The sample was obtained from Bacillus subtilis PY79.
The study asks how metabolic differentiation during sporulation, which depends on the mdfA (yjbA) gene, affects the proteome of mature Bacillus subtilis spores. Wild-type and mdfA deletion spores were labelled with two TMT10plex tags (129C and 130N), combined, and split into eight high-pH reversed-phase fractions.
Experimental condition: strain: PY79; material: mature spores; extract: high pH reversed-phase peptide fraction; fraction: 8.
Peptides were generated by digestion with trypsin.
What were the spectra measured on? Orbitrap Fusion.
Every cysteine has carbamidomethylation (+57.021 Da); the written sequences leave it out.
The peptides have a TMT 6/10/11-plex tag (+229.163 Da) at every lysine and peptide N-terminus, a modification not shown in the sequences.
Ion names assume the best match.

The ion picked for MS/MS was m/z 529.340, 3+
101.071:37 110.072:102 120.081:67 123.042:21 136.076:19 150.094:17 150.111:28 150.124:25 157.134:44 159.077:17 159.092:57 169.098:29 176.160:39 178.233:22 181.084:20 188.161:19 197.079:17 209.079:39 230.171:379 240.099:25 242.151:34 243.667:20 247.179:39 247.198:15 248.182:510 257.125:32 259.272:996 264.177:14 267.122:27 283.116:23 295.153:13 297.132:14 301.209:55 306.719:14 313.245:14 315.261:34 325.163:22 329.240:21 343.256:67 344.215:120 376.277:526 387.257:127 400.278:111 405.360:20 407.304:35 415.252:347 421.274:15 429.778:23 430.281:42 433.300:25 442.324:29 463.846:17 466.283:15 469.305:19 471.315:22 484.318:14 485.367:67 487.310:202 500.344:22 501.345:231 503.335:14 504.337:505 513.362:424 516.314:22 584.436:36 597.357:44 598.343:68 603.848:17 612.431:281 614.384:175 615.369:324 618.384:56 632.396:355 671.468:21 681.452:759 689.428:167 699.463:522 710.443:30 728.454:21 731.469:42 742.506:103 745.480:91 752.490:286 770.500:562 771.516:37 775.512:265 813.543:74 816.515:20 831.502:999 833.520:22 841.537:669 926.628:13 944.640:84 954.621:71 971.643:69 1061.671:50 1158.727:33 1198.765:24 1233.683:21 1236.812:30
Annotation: 376.277: y1, 504.337: y2, 632.396: y3, 745.480: y4, 816.515: y5, 343.256: b1, 400.278: b2, 513.362: b3, 612.431: b4, 699.463: b5, 770.500: b6, 841.537: b7, 954.621: b8, 487.310: y2-NH3, 614.384: y3-H2O, 615.369: y3-NH3, 728.454: y4-NH3, 681.452: b5-H2O, 752.490: b6-H2O, 315.261: a1, 485.367: a3, 584.436: a4, 671.468: a5, 742.506: a6, 813.543: a7, 926.628: a8, 159.077: SA internal, 242.151: LQ internal, 257.125: QQ internal, 101.071: immonium Q, 230.171: whole tag
Call: IGLVSAALQQK
Confidence: 99%
PTMs: only the fixed ones | Matched intensity: 55% | Cleavages seen: 10 of 10 | Protein match: Uncharacterized ABC transporter ATP-binding protein YlmA (ylmA, O31723) | Precursor neutral mass: 1584.998 Da